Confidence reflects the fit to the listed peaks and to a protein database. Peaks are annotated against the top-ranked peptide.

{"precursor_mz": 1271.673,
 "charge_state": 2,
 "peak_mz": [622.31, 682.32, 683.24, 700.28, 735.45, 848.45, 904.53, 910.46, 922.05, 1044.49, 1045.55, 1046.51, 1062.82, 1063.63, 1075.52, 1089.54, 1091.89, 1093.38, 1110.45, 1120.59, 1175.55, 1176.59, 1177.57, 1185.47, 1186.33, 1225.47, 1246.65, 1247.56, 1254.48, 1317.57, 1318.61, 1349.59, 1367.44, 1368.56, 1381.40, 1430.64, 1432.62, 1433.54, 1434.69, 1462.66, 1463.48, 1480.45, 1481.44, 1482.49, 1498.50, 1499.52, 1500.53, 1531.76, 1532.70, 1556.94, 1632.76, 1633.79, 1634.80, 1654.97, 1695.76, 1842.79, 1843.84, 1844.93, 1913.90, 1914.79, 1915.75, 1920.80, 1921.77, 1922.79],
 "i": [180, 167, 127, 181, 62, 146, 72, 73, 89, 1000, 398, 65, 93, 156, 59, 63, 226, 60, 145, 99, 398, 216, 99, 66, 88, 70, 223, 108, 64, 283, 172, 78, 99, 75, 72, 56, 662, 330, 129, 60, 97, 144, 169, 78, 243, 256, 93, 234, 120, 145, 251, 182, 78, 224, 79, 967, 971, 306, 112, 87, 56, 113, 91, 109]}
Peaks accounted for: 622.31 = y5; 682.32 = b8-18; 700.28 = b8; 735.45 = y6; 848.45 = y7; 910.46 = b10; 922.05 = y17^2+; 1044.49 = y9; 1045.55 = y9 isotope; 1062.82 = y20^2+; 1093.38 = b12-17; 1110.45 = b12; 1175.55 = y10; 1176.59 = y10 isotope; 1185.47 = y23^2+; 1225.47 = b13; 1246.65 = y11; 1247.56 = y11 isotope; 1317.57 = y12; 1318.61 = y12 isotope; 1349.59 = b15-18; 1367.44 = b15; 1368.56 = b15 isotope; 1432.62 = y13; 1433.54 = y13 isotope; 1480.45 = b16-18; 1481.44 = b16-17; 1482.49 = b16-17 isotope; 1498.50 = b16; 1499.52 = b16 isotope; 1531.76 = y14; 1532.70 = y14 isotope; 1632.76 = y15; 1633.79 = y15 isotope; 1842.79 = y17; 1843.84 = y17 isotope; 1913.90 = y18; 1914.79 = y18 isotope; 1920.80 = b20; 1921.77 = b20 isotope
Rank 1: TAMGGPNAPLTVDAAMPVLISFLQK
Confidence: confident
Formula: C114H188N28O33S2 | Monoisotopic mass: 2541.3335 Da | Intensity explained: 78% | Backbone bonds with an ion: 14 of 24 | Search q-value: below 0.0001 | Organism: Bemisia tabaci

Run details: Material from Bemisia tabaci was analysed. Experimental condition: material: whole adult insects; medium: cotton seedlings. Proteolysis was carried out with trypsin. The instrument was LTQ Orbitrap Velos. MS2 resolution: low (0.5 m/z tolerance).